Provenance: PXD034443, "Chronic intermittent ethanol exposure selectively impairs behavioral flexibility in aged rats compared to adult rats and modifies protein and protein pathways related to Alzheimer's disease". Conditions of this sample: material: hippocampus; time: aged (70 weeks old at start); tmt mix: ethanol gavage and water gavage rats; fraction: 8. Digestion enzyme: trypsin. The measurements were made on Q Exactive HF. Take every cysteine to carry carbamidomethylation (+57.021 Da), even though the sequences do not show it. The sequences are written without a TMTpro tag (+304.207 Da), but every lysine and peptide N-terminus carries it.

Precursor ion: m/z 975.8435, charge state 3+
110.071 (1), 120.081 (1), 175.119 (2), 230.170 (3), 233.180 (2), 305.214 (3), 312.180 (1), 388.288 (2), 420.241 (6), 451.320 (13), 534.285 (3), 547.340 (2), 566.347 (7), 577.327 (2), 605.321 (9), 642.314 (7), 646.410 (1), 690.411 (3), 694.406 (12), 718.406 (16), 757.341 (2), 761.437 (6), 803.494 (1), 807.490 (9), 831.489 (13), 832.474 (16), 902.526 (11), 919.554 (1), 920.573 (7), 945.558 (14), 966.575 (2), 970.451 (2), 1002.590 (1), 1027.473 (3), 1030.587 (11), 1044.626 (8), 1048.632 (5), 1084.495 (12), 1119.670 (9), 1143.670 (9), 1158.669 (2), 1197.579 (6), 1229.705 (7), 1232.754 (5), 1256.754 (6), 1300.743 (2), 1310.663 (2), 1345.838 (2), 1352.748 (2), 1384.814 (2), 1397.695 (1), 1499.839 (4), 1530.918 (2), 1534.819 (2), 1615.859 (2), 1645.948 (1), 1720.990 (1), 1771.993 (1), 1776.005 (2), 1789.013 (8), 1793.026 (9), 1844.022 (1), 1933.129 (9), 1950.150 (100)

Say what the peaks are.
175.119 y1 +R, 312.180 y2 +H, 642.314 y5 +GCI, 757.341 y6 +D, 970.451 y9 +GGV, 1027.473 y10 +G, 1084.495 y11 +G, 1197.579 y12 +L, 1310.663 y13 +L, 1397.695 y14 +S, 547.340 b2 +LE, 646.410 b3 +V, 761.437 b4 +D, 832.474 b5 +A, 945.558 b6 +I, 1044.626 b7 +V, 1158.669 b8 +N, 1229.705 b9 +A, 1300.743 b10 +A, 1615.859 b13 +NNS, 110.071 immonium H, 305.214 cleaved tag

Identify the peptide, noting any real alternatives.
  LEVDAIVNAANNSLLGGGGVDGCIHR: 0.99

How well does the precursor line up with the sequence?
Calculated m/z 975.8439 implies an error of -0.4 ppm.

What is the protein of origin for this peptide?
ADP-ribose glycohydrolase MACROD1 (Macrod1, Q8K4G6), residues 97 to 122.